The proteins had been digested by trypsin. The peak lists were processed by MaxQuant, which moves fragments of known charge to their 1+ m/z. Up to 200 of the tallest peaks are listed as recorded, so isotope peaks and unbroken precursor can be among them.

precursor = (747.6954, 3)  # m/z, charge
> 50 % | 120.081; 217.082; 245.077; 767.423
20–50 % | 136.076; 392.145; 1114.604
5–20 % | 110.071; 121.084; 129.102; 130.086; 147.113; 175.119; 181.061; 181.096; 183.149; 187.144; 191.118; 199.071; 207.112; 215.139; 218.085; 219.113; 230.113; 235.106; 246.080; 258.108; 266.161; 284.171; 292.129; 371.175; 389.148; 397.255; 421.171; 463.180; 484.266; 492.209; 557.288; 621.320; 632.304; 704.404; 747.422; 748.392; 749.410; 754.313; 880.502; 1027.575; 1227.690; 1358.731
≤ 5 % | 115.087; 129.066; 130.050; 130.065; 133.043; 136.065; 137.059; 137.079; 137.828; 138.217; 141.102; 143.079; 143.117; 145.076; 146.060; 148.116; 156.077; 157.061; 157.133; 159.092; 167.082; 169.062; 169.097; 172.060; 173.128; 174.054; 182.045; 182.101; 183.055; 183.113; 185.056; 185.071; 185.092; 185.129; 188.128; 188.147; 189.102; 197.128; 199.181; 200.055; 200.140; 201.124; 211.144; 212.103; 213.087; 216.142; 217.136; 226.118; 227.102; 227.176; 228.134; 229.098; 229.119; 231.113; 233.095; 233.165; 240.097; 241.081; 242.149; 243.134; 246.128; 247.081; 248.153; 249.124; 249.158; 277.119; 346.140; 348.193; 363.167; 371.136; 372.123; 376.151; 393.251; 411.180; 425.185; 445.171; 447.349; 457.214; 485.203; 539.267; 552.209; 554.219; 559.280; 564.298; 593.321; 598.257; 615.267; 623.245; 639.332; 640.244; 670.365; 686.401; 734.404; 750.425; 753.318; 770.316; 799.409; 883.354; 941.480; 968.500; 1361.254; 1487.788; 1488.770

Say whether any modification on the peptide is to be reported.
Yes, the following: carbamidomethylation on C15.

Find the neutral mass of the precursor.
The value is 2240.064 Da, the product of (m/z − 1.00728) and 3.

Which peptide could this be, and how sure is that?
{"DEFAYQEMISFLPLC(cam)LHK": "99%"}

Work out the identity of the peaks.
F immonium 120.081; b2 245.077; y6 767.423; a2 217.082; y9 1114.604; Y immonium 136.076; b3 392.145; internal YQ 292.129; y2 284.171; internal YQE 421.171; internal QE 258.108; y7 880.502; y1-H2O 129.102; y1 147.113; y10 1227.690; internal PLC(cam) 371.175; y4 557.288; y2-H2O 266.161; internal PLC(cam)LH 621.320; H immonium 110.071; y8 1027.575; internal AY-CO 207.112; internal QEM 389.148; b2+i 246.080; internal AYQE 492.209; internal FA 219.113; F immonium+i 121.084; internal AY 235.106; b4 463.180; internal QE-CO 230.113; internal FA-CO 191.118; y1-NH3 130.086; y3 397.255; internal LP-CO 183.149; a2+i 218.085; y11 1358.731; internal LP 211.144; internal EF 277.119; y5 670.365; internal IS 201.124; internal C(cam)LH 411.180; b7 883.354; Y immonium+i 137.079; internal QE-H2O 240.097; internal QEM-H2O 371.136; internal AYQ 363.167; internal ISF 348.193; internal IS-H2O 183.113; internal EF-CO 249.124; internal IS-CO 173.128; C(cam) immonium 133.043; internal YQEM 552.209; y13-H2O(2+) 799.409; y12 1487.788; b4-H2O 445.171; y1+i 148.116; b2+2i 247.081

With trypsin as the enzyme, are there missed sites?
None.

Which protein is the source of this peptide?
SFRICE_001233 (SFRICE_001233, A0A2H1VSA4, Spodoptera frugiperda), residues 63 to 80 (not unique: other genes encoding it, 2).

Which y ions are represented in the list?
y1, y2, y3, y4, y5, y6, y7, y8, y9, y10, y11 and y12.

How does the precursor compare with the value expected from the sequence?
-0.1 ppm, based on a calculated m/z of 747.6955.